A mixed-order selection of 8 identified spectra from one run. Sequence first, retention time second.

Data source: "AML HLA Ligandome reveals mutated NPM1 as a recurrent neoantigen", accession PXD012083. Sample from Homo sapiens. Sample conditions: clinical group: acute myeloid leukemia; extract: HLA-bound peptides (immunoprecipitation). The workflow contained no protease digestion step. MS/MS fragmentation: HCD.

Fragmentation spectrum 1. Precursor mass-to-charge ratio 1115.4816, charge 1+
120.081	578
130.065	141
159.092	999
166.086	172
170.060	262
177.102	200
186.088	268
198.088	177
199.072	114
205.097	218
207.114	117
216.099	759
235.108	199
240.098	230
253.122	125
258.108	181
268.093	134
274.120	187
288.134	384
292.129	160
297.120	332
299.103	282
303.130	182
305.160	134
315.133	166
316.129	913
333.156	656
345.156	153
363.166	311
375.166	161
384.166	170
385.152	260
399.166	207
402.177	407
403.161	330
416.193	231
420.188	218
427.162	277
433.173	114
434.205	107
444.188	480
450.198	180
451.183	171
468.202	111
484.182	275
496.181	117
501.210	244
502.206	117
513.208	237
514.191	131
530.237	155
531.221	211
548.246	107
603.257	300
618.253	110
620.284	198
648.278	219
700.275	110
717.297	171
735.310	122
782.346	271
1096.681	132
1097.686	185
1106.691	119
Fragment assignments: 120.081 is Imm-F, 159.092 is Imm-W, 166.086 is y1, 235.108 is y2-H2O, 253.122 is y2, 274.120 is int. GFS-H2O, 288.134 is a2, 292.129 is int. GFS, 303.130 is int. SQS, 316.129 is b2, 333.156 is int. QGF, 363.166 is y3-H2O, 416.193 is a3, 420.188 is int. QGFS, 444.188 is b3, 450.198 is y4-H2O, 451.183 is y4-NH3, 484.182 is b4-NH3, 501.210 is b4, 620.284 is a5, 648.278 is b5, 717.297 is b6-H2O, 735.310 is b6, 782.346 is y7-H2O
Best hit: WEQGFSQSF (confidence 0.99)
Retention time: 80.2 min

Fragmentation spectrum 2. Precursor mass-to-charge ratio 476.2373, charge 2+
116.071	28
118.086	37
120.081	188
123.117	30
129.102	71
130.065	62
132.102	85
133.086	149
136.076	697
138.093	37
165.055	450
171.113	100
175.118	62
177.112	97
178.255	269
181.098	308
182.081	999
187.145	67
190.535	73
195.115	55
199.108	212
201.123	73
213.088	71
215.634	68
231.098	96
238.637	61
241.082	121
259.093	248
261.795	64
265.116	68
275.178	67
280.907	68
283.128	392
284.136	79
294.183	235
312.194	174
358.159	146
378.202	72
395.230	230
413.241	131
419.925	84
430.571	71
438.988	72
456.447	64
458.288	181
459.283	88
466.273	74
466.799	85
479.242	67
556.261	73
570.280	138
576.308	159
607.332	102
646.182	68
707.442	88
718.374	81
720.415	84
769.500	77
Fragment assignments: 136.076 is Imm-Y, 182.081 is y1, 231.098 is a2, 241.082 is b2-H2O, 259.093 is b2, 265.116 is y2-H2O, 283.128 is y2, 294.183 is int. PTL-H2O, 312.194 is int. PTL, 358.159 is b3, 378.202 is y3-H2O, 413.241 is int. PTLT, 556.261 is b5, 576.308 is y5-H2O
Best hit: EEVPTLTY (confidence 0.98)
Retention time: 72.3 min

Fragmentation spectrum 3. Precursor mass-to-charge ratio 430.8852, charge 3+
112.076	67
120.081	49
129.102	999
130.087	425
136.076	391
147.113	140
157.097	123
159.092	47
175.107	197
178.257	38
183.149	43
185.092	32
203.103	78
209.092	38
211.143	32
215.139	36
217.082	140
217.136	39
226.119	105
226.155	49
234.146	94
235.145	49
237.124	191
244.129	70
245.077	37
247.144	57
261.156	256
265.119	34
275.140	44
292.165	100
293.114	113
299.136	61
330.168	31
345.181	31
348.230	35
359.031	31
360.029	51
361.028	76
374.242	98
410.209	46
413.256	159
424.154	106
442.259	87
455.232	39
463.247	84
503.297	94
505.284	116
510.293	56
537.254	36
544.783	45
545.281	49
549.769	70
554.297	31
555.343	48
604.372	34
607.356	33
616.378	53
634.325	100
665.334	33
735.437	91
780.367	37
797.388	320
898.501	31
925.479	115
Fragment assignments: 129.102 is y1-H2O, 130.087 is y1-NH3, 136.076 is Imm-Y, 147.113 is y1, 175.107 is a2, 185.092 is b2-H2O, 203.103 is b2, 244.129 is y2-NH3, 261.156 is y2, 374.242 is y3, 424.154 is int. YEM, 455.232 is int. YKY, 463.247 is y7 2+, 505.284 is y4, 544.783 is y8 2+, 545.281 is y8 2+ 13C, 634.325 is y5, 780.367 is y6-NH3, 797.388 is y6, 925.479 is y7
Best hit: TTYKYEMINK (confidence 0.99)
Probably co-isolated: KVYYPKYLSK (3+, m/z 430.25): 234.146 is y2, 510.293 is y4, 554.297 is b4, 735.437 is y6, 898.501 is y7
Retention time: 44.0 min

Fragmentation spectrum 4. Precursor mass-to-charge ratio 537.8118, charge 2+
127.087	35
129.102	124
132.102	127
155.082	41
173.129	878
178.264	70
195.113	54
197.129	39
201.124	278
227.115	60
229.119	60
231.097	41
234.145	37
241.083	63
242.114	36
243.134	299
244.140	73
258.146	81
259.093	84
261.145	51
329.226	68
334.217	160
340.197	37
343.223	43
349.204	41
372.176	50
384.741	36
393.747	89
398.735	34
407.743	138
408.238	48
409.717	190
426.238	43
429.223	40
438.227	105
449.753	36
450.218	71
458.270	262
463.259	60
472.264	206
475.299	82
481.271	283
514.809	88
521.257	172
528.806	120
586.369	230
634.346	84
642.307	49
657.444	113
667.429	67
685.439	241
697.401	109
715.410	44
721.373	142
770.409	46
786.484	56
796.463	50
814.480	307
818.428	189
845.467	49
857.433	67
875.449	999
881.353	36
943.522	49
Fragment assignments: 132.102 is y1, 227.115 is b2-NH3, 243.134 is y2-H2O, 244.140 is b2, 261.145 is y2, 329.226 is a3, 334.217 is b6-H2O 2+, 340.197 is b3-NH3, 343.223 is b6 2+, 372.176 is y3-H2O, 398.735 is b7-H2O 2+, 407.743 is b7 2+, 458.270 is b4, 463.259 is b8-H2O 2+, 472.264 is b8 2+, 528.806 is precursor-H2O 2+, 586.369 is b5, 657.444 is a6, 667.429 is b6-H2O, 685.439 is b6, 786.484 is a7, 796.463 is b7-H2O, 814.480 is b7, 943.522 is b8
Best hit: SRLTKVEEL (confidence 0.99)
Retention time: 44.6 min

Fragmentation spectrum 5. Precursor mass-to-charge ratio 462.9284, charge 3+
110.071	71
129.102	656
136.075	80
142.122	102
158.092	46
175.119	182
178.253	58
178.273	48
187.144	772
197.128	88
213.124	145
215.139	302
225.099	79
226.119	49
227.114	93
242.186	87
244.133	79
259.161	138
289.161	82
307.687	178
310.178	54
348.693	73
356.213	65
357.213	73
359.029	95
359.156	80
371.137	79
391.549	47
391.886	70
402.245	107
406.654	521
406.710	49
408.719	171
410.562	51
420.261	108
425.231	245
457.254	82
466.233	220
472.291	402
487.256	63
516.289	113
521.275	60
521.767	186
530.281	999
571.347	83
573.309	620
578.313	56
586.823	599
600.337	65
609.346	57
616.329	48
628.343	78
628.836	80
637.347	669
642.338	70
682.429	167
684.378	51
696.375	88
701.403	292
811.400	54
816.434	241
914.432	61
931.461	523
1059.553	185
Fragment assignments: 158.092 is y1-NH3, 175.119 is y1, 187.144 is a2, 197.128 is b2-H2O, 215.139 is b2, 242.186 is int. IK, 289.161 is y2, 357.213 is int. IKD, 359.156 is int. KDD, 391.549 is y10 3+, 402.245 is y3, 408.719 is y7 2+, 425.231 is y11 3+, 457.254 is precursor-NH3 3+, 466.233 is y8 2+, 516.289 is y4, 521.275 is y9-H2O 2+, 521.767 is y9-NH3 2+, 530.281 is y9 2+, 571.347 is b5, 573.309 is y5, 578.313 is y10-NH3 2+, 586.823 is y10 2+, 628.343 is y11-H2O 2+, 628.836 is y11-NH3 2+, 637.347 is y11 2+, 684.378 is y6-NH3, 701.403 is y6, 816.434 is y7, 914.432 is y8-NH3, 931.461 is y8, 1059.553 is y9
Best hit: ITIKDDKGNLNR (confidence 0.99)
Retention time: 30.7 min

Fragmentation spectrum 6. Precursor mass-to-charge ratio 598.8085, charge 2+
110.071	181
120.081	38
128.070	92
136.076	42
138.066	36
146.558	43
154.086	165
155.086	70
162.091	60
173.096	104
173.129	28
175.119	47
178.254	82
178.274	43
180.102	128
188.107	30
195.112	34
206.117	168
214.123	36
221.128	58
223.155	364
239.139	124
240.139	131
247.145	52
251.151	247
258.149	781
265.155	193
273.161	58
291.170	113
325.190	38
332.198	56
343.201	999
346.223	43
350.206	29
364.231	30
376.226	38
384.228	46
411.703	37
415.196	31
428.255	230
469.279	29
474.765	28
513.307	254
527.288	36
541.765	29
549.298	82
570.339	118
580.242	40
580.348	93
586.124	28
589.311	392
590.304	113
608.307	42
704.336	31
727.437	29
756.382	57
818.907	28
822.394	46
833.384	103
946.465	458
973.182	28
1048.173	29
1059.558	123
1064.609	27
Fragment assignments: 110.071 is Imm-H, 175.119 is y1, 223.155 is a2, 251.151 is b2, 346.223 is b3-H2O, 364.231 is b3, 589.311 is y5, 590.304 is precursor-NH3 2+, 608.307 is b5, 704.336 is y6, 833.384 is y7, 946.465 is y8, 1059.558 is y9
Best hit: HIIEDPCTLR (confidence 0.99)
Retention time: 52.7 min

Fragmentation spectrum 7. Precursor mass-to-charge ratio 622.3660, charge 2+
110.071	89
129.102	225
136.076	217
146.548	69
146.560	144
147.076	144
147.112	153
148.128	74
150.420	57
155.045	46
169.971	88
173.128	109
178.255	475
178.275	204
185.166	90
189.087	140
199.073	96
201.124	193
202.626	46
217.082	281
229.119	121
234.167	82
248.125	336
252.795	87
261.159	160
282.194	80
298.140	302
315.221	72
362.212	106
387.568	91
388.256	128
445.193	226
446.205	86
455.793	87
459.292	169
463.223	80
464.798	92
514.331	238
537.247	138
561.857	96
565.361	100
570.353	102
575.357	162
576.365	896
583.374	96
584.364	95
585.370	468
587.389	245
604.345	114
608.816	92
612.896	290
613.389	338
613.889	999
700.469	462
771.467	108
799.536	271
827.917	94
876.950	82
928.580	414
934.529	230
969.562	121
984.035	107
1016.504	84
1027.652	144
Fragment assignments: 129.102 is y1-H2O, 147.112 is y1, 189.087 is a2, 199.073 is b2-H2O, 217.082 is b2, 298.140 is b3-H2O, 388.256 is y3, 445.193 is b4, 455.793 is y8-H2O 2+, 459.292 is y4, 464.798 is y8 2+, 514.331 is y9 2+, 570.353 is y5-NH3, 587.389 is y5, 700.469 is y6, 799.536 is y7, 928.580 is y8, 969.562 is b9, 1027.652 is y9
Best hit: DTVEVLKAIQK (confidence 0.99)
Retention time: 63.3 min

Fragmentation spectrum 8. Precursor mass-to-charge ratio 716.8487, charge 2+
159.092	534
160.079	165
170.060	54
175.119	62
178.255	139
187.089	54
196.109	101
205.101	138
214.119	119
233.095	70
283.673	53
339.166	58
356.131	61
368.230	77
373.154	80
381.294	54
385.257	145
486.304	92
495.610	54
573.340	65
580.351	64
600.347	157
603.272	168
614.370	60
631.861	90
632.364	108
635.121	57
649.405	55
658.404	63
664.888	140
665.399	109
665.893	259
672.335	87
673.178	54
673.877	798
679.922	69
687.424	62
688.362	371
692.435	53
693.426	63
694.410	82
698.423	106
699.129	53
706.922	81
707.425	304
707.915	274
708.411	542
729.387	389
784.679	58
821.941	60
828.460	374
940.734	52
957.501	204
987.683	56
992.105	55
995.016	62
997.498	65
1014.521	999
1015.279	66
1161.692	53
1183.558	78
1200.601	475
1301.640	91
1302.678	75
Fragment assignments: 159.092 is Imm-W, 175.119 is y1, 205.101 is a2, 233.095 is b2, 368.230 is y3-NH3, 373.154 is int. WGE, 385.257 is y3, 486.304 is y4, 600.347 is y5, 729.387 is y6, 828.460 is y7, 957.501 is y8, 997.498 is y9-NH3, 1014.521 is y9, 1200.601 is y10, 1301.640 is y11
Best hit: MTWGEVENTPLR (confidence 0.99)
Retention time: 75.1 min